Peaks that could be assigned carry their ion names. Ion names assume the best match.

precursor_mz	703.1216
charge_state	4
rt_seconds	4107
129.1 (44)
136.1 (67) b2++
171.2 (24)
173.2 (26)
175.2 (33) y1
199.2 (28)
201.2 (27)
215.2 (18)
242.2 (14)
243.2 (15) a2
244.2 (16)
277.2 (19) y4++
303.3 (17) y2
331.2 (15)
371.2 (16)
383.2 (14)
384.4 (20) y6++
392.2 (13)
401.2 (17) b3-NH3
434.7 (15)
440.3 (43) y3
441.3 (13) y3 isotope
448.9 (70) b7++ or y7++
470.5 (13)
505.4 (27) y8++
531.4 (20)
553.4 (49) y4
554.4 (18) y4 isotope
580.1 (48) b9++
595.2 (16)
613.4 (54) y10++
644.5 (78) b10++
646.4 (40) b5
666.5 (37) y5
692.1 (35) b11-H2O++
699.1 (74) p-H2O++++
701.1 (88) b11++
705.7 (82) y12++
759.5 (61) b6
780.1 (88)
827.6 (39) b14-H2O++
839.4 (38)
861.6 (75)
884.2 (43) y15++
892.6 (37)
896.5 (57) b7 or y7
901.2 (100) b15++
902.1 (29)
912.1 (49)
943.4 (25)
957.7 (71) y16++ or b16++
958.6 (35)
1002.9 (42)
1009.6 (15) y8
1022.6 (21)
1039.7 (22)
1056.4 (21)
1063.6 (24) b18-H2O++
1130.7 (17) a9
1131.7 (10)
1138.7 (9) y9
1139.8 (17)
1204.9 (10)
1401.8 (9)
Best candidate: NRFVELHFDELPSSELETILHKR
Estimated probability: 99%
Lower-ranked matches: none close
Elemental formula: C126H197N35O38
Mass error: +0.5 ppm
Matched intensity: 62%
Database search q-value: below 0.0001
Source protein: Midasin (Mdn1, A2ANY6)
Organism: Mus musculus
Measured neutral mass: 2808.457 Da
Order not fixed by the main ion series: N1-R2, F3-E5, H7-F8, P12-S13, L16-E17

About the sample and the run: The sample was obtained from Mus musculus. Sample details: strain: TX1072 female embryonic stem cell line or derived clone; material: embryonic stem cell nuclear extract; extract: anti-FLAG immunoprecipitation, on-bead digest. Peptides were produced with trypsin as the protease. Acquisition details: instrument Orbitrap Fusion, fragmentation HCD. Expect fragment mass errors of up to 0.5 m/z.